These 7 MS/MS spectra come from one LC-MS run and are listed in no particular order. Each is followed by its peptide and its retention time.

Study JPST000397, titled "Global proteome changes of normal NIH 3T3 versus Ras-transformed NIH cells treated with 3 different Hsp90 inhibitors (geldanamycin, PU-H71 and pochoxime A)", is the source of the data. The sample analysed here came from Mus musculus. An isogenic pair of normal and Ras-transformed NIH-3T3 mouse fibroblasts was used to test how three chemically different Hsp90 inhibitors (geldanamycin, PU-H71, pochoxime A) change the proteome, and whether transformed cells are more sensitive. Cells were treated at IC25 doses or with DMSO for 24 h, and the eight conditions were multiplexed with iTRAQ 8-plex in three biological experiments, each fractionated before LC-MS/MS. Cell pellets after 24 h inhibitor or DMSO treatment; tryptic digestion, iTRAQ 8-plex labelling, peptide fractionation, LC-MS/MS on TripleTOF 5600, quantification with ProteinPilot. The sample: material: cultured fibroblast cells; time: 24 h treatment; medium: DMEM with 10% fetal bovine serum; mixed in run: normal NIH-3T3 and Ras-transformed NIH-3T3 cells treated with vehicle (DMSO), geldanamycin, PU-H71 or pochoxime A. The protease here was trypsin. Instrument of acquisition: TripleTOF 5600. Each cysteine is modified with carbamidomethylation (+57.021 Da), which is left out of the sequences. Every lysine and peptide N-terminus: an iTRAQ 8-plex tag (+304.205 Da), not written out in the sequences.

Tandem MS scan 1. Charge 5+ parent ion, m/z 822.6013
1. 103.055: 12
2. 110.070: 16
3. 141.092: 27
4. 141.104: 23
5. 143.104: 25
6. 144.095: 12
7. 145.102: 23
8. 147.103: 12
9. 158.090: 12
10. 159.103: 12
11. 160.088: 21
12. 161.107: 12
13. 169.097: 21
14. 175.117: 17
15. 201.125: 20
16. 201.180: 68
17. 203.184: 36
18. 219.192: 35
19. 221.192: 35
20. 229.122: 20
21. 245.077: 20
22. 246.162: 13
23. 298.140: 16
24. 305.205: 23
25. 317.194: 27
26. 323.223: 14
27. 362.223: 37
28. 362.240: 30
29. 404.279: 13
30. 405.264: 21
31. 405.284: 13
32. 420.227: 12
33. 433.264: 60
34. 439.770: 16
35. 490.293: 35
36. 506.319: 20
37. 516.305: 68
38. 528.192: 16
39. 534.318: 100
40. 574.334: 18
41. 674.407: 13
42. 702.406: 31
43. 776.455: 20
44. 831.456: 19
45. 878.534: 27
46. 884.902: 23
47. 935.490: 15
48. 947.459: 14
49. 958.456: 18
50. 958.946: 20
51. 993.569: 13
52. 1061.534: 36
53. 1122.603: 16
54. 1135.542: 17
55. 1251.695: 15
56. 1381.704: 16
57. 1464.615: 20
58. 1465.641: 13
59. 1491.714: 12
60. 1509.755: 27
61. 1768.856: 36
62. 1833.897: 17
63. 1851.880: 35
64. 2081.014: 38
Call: GATPAEDDEDKDIDLFGSDEEEEDKEAAR, probability 0.99
Assigned peaks:
| m/z | ion |
|---|---|
| 158.090 | y1-NH3 |
| 159.103 | y3²⁺ |
| 175.117 | y1 |
| 298.140 | int(PAE) |
| 317.194 | y3 |
| 362.240 | b1 |
| 405.284 | a2 |
| 433.264 | b2 |
| 439.770 | y5²⁺ |
| 506.319 | a3 |
| 516.305 | b3-H2O |
| 528.192 | int(PAEDD) |
| 534.318 | b3 |
| 702.406 | b5 |
| 831.456 | b6 |
| 878.534 | y5 |
| 884.902 | y13²⁺ |
| 935.490 | y19³⁺ |
| 958.456 | y14²⁺ |
| 993.569 | y6 |
| 1122.603 | y7 |
| 1491.714 | y10-H2O |
| 1509.755 | y10 |
| 2081.014 | b14 |
Retention time: 31.5 min

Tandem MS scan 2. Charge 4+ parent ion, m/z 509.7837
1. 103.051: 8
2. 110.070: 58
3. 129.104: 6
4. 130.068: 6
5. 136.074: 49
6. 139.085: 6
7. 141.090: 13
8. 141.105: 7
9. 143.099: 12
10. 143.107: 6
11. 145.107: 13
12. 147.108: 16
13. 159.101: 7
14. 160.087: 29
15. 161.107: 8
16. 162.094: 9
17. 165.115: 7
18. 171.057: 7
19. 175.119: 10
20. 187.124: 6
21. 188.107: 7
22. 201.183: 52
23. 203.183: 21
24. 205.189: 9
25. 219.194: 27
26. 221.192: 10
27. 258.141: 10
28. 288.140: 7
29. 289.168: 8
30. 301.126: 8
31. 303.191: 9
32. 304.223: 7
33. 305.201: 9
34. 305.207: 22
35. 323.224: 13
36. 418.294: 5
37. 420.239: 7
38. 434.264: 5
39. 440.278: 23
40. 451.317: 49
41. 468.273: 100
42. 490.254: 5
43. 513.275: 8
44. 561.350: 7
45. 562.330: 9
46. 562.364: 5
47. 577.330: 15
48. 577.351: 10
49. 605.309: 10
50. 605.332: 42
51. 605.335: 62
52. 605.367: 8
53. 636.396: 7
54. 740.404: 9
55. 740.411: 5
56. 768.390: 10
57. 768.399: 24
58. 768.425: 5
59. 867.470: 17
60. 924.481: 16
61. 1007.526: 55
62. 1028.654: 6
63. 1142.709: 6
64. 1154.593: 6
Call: YHYVGTFLDGQK, probability 0.99
Assigned peaks:
| m/z | ion |
|---|---|
| 110.070 | imm. H |
| 136.074 | imm. Y |
| 440.278 | a1 |
| 451.317 | y1 |
| 468.273 | b1 |
| 513.275 | b6²⁺ |
| 577.330 | a2 |
| 605.335 | b2 |
| 636.396 | y3 |
| 740.404 | a3 |
| 768.399 | b3 |
| 867.470 | b4 |
| 924.481 | b5 |
| 1007.526 | b6-H2O |
| 1154.593 | b7-H2O |
Retention time: 34.0 min

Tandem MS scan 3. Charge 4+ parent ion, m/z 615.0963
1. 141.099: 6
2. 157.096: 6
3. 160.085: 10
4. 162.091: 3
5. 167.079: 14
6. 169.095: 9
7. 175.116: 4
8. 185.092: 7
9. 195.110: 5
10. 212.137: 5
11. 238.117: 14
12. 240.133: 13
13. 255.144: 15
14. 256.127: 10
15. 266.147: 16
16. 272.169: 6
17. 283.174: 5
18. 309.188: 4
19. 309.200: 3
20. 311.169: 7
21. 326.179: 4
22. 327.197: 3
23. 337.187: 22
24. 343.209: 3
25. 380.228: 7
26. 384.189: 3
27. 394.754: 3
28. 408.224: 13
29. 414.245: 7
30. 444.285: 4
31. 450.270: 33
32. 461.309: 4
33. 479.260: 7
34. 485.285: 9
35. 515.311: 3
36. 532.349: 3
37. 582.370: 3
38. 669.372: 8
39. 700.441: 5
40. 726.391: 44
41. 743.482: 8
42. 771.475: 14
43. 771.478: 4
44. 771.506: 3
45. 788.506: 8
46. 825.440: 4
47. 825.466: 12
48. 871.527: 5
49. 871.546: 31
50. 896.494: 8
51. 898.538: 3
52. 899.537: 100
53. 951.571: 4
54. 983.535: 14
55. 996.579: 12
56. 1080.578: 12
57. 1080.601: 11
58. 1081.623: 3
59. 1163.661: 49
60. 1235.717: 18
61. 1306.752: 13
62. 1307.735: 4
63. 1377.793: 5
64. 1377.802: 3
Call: RAPAAQPPAAAAPSAVGSPAAAPR, probability 0.99
Assigned peaks:
| m/z | ion |
|---|---|
| 157.096 | int(VG) |
| 175.116 | y1 |
| 185.092 | int(PS) |
| 238.117 | int(APS-H2O) |
| 240.133 | int(APA) |
| 255.144 | y2-NH3 |
| 256.127 | int(APS) |
| 272.169 | y2 |
| 311.169 | int(APAA) |
| 326.179 | y3-NH3 |
| 337.187 | int(PPAA) |
| 343.209 | y3 |
| 408.224 | int(PPAAA) |
| 414.245 | y4 |
| 450.270 | b6²⁺ |
| 461.309 | b1 |
| 479.260 | int(PPAAAA) |
| 485.285 | y5 |
| 532.349 | b2 |
| 669.372 | y7 |
| 700.441 | b4 |
| 726.391 | y8 |
| 743.482 | a5 |
| 771.478 | b5 |
| 825.466 | y9 |
| 871.546 | a6 |
| 896.494 | y10 |
| 899.537 | b6 |
| 983.535 | y11 |
| 996.579 | b7 |
| 1080.578 | y12 |
| 1235.717 | b10 |
| 1306.752 | b11 |
| 1377.793 | b12 |
Retention time: 17.9 min

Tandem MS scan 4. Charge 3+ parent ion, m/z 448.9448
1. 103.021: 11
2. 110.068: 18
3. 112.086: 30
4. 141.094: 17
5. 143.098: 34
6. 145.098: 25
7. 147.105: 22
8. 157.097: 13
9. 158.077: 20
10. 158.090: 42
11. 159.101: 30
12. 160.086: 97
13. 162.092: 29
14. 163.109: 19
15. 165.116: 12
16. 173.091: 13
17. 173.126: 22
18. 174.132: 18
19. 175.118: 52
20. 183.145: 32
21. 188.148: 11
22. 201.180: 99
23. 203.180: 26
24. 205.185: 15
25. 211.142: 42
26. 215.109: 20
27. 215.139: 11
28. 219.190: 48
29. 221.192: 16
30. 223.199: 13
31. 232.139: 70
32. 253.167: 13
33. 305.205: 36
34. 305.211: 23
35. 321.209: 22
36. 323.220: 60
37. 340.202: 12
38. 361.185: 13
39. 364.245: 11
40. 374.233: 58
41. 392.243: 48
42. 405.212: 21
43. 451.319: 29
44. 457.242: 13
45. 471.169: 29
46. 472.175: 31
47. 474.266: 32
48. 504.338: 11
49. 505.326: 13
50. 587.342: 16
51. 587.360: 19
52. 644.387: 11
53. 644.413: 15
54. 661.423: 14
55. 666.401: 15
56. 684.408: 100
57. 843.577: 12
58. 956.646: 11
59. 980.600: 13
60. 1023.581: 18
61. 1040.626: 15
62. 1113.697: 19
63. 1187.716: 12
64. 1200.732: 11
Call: SIRPLLEGR, probability 0.99
Assigned peaks:
| m/z | ion |
|---|---|
| 112.086 | imm. R-NH3 |
| 158.090 | y1-NH3 |
| 175.118 | y1 |
| 232.139 | y2 |
| 305.211 | cleaved tag |
| 361.185 | y3 |
| 364.245 | a1 |
| 392.243 | b1 |
| 457.242 | y4-NH3 |
| 474.266 | y4 |
| 505.326 | b2 |
| 587.360 | y5 |
| 644.413 | b3-NH3 |
| 661.423 | b3 |
| 666.401 | y6-H2O |
| 684.408 | y6 |
| 1113.697 | b7 |
Retention time: 24.1 min

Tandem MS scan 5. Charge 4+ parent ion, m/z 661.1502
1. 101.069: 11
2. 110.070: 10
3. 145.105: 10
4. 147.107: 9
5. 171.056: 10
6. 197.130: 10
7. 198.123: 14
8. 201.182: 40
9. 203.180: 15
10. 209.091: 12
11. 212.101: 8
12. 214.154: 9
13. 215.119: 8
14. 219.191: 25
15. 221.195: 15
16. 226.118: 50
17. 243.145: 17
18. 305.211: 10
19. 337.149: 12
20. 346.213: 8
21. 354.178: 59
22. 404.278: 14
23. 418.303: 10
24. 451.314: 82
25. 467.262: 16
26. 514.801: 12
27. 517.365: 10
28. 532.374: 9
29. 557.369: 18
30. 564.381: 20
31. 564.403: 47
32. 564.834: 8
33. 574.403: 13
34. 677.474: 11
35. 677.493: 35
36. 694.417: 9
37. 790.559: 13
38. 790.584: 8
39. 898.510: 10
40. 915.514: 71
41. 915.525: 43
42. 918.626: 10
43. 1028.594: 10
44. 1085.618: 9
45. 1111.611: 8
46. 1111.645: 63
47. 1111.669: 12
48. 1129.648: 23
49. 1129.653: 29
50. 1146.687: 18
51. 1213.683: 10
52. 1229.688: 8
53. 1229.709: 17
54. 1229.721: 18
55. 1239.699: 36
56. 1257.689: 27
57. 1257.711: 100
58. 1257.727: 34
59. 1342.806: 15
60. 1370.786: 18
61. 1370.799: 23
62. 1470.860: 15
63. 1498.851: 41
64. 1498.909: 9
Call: LRPEDITQIQPQQLLLK, probability 0.99
Assigned peaks:
| m/z | ion |
|---|---|
| 198.123 | int(QP-CO) |
| 226.118 | int(QP) |
| 305.211 | cleaved tag |
| 354.178 | int(QPQ) |
| 418.303 | b1 |
| 451.314 | y1 |
| 467.262 | int(QIQP) |
| 514.801 | b6²⁺ |
| 557.369 | b2-NH3 |
| 564.403 | y2 |
| 574.403 | b2 |
| 677.493 | y3 |
| 790.559 | y4 |
| 898.510 | b5-NH3 |
| 915.525 | b5 |
| 918.626 | y5 |
| 1028.594 | b6 |
| 1111.645 | b7-H2O |
| 1129.653 | b7 |
| 1229.721 | a8 |
| 1239.699 | b8-H2O |
| 1257.711 | b8 |
| 1342.806 | a9 |
| 1370.799 | b9 |
| 1470.860 | a10 |
| 1498.851 | b10 |
Retention time: 42.9 min

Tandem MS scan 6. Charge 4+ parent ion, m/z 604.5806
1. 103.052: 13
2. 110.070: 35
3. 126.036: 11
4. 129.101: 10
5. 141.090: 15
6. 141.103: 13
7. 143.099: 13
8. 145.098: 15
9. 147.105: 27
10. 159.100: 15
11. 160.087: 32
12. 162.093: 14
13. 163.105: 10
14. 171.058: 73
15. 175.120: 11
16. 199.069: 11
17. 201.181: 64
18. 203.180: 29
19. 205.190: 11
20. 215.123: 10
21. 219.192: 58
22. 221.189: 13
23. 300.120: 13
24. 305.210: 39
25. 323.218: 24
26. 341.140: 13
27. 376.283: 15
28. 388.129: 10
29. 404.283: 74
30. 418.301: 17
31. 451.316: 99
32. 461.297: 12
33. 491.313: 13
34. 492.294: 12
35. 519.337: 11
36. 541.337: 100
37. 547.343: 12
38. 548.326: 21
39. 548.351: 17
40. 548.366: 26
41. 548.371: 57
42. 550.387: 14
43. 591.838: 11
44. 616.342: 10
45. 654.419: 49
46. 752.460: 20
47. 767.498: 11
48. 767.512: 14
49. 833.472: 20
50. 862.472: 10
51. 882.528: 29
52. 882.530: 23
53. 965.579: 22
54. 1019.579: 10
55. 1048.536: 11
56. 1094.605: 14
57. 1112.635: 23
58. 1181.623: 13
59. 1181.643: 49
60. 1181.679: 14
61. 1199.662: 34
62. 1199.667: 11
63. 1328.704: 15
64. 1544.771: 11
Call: VHILDTESFESTFGPK, probability 0.99
Assigned peaks:
| m/z | ion |
|---|---|
| 110.070 | imm. H |
| 305.210 | cleaved tag |
| 376.283 | a1 |
| 404.283 | b1 |
| 451.316 | y1 |
| 492.294 | b6²⁺ |
| 541.337 | b2 |
| 548.371 | y2 |
| 654.419 | b3 |
| 752.460 | y4 |
| 767.512 | b4 |
| 882.530 | b5 |
| 965.579 | b6-H2O |
| 1094.605 | b7-H2O |
| 1112.635 | b7 |
| 1181.643 | b8-H2O |
| 1199.662 | b8 |
| 1328.704 | b9-H2O |
| 1544.771 | b11-H2O |
Retention time: 40.3 min

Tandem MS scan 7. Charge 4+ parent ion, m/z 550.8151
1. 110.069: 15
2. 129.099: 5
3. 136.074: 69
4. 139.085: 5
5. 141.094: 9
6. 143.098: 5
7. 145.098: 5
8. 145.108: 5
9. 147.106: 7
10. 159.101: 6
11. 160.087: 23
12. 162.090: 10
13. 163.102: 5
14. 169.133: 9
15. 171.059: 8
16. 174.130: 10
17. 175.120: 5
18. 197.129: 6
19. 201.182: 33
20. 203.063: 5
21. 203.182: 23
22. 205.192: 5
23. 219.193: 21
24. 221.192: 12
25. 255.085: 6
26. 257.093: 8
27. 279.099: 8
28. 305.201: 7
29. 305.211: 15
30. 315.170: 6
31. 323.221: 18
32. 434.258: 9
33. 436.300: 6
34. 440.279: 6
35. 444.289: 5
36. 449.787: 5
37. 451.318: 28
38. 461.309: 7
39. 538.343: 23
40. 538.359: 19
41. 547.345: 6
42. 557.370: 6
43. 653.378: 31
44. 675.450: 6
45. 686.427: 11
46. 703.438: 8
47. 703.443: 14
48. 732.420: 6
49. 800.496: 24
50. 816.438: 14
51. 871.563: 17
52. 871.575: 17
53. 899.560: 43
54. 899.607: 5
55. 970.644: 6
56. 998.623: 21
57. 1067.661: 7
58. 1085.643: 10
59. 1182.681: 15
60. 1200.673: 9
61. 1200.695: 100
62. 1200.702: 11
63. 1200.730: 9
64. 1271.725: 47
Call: RLEPVVSDAIYDSK, probability 0.99
Assigned peaks:
| m/z | ion |
|---|---|
| 136.074 | imm. Y |
| 169.133 | int(PV-CO) |
| 197.129 | int(PV) |
| 279.099 | int(YD) |
| 305.211 | cleaved tag |
| 451.318 | y1 |
| 461.309 | b1 |
| 538.343 | y2 |
| 557.370 | b2-NH3 |
| 653.378 | y3 |
| 675.450 | a3 |
| 686.427 | b3-NH3 |
| 703.443 | b3 |
| 800.496 | b4 |
| 816.438 | y4 |
| 871.563 | a5 |
| 899.560 | b5 |
| 998.623 | b6 |
| 1067.661 | b7-H2O |
| 1085.643 | b7 |
| 1182.681 | b8-H2O |
| 1200.695 | b8 |
| 1271.725 | b9 |
Retention time: 32.5 min